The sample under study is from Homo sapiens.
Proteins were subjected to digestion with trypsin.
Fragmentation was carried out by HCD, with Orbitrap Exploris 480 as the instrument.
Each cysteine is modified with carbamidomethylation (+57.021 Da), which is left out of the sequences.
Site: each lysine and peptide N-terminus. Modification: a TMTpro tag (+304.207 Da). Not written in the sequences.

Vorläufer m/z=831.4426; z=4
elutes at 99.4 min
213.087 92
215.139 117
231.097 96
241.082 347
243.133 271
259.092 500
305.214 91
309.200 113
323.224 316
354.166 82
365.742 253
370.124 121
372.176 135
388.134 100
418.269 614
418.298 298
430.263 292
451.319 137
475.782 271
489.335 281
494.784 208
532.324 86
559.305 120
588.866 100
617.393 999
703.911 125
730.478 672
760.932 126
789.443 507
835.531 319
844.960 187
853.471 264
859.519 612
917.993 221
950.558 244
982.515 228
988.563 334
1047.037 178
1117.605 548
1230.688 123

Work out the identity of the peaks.
451.319 -> y1 +K, 835.531 -> y4 +DRL, 418.269 -> y4++, 950.558 -> y5 +N[Deamidated], 475.782 -> y5++, 532.324 -> y6++ +I, 588.866 -> y7++ +L, 703.911 -> y9++ +TE, 760.932 -> y10++ +N, 789.443 -> y11++ +G, 853.471 -> y12++ +Q, 917.993 -> y13++ +E, 982.515 -> y14++ +E, 1047.037 -> y15++ +E, 418.298 -> b1 +I, 489.335 -> b2 +A, 617.393 -> b3 +Q, 730.478 -> b4 +L, 859.519 -> b5 +E, 988.563 -> b6 +E, 1117.605 -> b7 +E, 1230.688 -> b8 +L, 844.960 -> y12-NH3++, 213.087 -> internal-TE-H2O, 215.139 -> internal-LE-CO, 231.097 -> internal-TE, 241.082 -> internal-EE-H2O, 243.133 -> internal-LE, 259.092 -> internal-EE, 354.166 -> internal-LEE-H2O, 370.124 -> internal-EEE-H2O, 372.176 -> internal-LEE, 388.134 -> internal-EEE, 305.214 -> tag ion

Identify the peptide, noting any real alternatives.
{"IAQLEEELEEEQGNTELIN[Deamidated]DRLK": 0.99}

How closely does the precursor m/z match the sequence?
Expected m/z 831.4432; deviation -0.7 ppm.

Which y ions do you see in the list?
y1, y4, y5, y6, y7, y9, y10, y11, y12, y13, y14 and y15.

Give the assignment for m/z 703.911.
Peak at m/z 703.911, assigned y9++: the last 9 residues (TELINDRLK), charge 2+.

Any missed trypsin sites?
Missed after R21; count 1.